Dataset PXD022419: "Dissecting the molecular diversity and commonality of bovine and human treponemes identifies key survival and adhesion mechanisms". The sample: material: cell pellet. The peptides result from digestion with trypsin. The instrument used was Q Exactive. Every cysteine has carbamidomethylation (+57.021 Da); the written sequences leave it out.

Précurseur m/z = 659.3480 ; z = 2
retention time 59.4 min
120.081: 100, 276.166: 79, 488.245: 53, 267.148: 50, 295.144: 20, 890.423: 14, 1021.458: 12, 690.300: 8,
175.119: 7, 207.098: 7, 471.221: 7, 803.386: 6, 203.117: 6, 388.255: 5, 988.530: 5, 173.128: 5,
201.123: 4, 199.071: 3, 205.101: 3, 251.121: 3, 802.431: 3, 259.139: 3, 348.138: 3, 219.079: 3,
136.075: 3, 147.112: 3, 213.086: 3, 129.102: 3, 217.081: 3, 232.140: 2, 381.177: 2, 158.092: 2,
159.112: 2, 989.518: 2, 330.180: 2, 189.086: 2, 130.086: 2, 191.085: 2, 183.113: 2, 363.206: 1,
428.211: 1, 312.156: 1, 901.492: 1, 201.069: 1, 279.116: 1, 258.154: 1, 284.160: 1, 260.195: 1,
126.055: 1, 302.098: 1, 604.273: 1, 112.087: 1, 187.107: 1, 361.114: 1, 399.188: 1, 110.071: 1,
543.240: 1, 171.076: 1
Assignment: ESISVDDAIGALK
Estimated confidence: 90%
Modifications: none; Chemical formula: C56H96N14O22; Calculated mass: 1316.6824 Da; Explained intensity: 7%; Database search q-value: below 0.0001; Measured neutral mass: 1316.681 Da; Order not shown by the fragments: E1-S2, D6-I9, G10-A11
Fragment matches: 147.112 [y1], 260.195 [y2], 388.255 [y4], 802.431 [y8], 901.492 [y9], 988.530 [y10], 217.081 [b2], 129.102 [y1-H2O], 130.086 [y1-NH3], 199.071 [b2-H2O], 312.156 [b3-H2O], 399.188 [b4-H2O], 189.086 [a2]
Probably mixed in: FFMSLSDPDTR, charge 2, m/z 658.30; its peaks: 175.119 [y1], 276.166 [y2], 295.144 [b2], 488.245 [y4], 690.300 [y6], 803.386 [y7], 890.423 [y8], 1021.458 [y9]